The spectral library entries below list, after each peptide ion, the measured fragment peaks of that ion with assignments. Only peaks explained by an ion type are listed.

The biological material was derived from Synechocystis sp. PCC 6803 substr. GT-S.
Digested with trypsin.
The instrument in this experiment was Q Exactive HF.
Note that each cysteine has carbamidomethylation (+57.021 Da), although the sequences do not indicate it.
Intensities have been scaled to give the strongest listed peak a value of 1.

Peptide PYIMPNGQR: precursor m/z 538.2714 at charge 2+
[86.0967, 0.223] (immonium L/I)
[136.0753, 0.157] (immonium Y)
[175.1188, 0.158] (y1)
[233.1282, 0.775] (a2)
[261.1231, 0.884] (b2)
[286.1506, 0.076] (y5++)
[374.2076, 0.459] (b3)
[571.2943, 1.000] (y5)
[702.3348, 0.444] (y6)
[815.4189, 0.653] (y7)
Conf.: confident

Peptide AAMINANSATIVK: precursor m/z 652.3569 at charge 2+
[143.0815, 0.093] (b2)
[147.1125, 0.089] (y1)
[246.1793, 0.097] (y2)
[274.1221, 0.531] (b3)
[359.2132, 0.096] (a4)
[387.2055, 0.082] (b4)
[460.3126, 0.028] (y4)
[484.2222, 0.067] (b5-NH3)
[515.7997, 0.054] (y10++)
[581.3143, 0.087] (y11++)
[618.3798, 0.085] (y6)
[732.4259, 0.304] (y7)
[803.4628, 0.338] (y8)
[900.4835, 0.084] (y9-NH3)
[917.5044, 1.000] (y9)
[1013.5590, 0.057] (y10-NH3)
[1030.5909, 0.286] (y10)
[1161.6260, 0.071] (y11)
Conf.: confident